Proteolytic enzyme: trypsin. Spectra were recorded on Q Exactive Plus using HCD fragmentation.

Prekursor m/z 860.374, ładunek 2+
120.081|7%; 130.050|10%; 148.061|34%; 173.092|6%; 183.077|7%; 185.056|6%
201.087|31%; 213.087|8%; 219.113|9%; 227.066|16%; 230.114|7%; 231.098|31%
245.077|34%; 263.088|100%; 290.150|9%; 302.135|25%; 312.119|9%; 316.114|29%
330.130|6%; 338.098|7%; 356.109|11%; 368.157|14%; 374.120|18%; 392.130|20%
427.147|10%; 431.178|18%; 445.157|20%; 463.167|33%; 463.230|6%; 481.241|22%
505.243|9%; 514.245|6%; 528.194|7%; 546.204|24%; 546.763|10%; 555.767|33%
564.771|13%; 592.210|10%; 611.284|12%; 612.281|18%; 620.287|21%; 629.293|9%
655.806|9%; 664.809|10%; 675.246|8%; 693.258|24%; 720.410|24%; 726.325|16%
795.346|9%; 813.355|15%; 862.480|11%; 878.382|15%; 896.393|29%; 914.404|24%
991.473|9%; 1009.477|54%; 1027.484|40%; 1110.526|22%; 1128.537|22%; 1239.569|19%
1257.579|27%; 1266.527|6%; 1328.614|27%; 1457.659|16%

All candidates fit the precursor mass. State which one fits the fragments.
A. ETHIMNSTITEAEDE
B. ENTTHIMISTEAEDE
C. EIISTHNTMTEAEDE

Which one? A, ETHIMNSTITEAEDE. Ion types: b and y; matched: 22 for A, 15 for B and 15 for C.

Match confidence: 99%
Peak identities:
mz,ion
130.050,y1-H2O
148.061,y1
173.092,internal EA-CO
183.077,internal EA-H2O
201.087,internal EA
213.087,b2-H2O
231.098,b2
245.077,y2-H2O
263.088,y2
302.135,internal TEA
312.119,internal EAE-H2O
316.114,internal AED
330.130,internal EAE
368.157,b3
374.120,y3-H2O
392.130,y3
431.178,internal TEAE
445.157,y4-H2O
463.167,y4
463.230,b4-H2O
481.241,b4
505.243,b9-H2O++
514.245,b9++
555.767,b10-H2O++
564.771,b10++
592.210,y5
612.281,b5
620.287,b11-H2O++
629.293,b11++
655.806,b12-H2O++
664.809,b12++
675.246,y6-H2O
693.258,y6
726.325,b6
795.346,b7-H2O
813.355,b7
896.393,b8-H2O
914.404,b8
1009.477,b9-H2O
1027.484,b9
1110.526,b10-H2O
1128.537,b10
1239.569,b11-H2O
1257.579,b11
1328.614,b12
1457.659,b13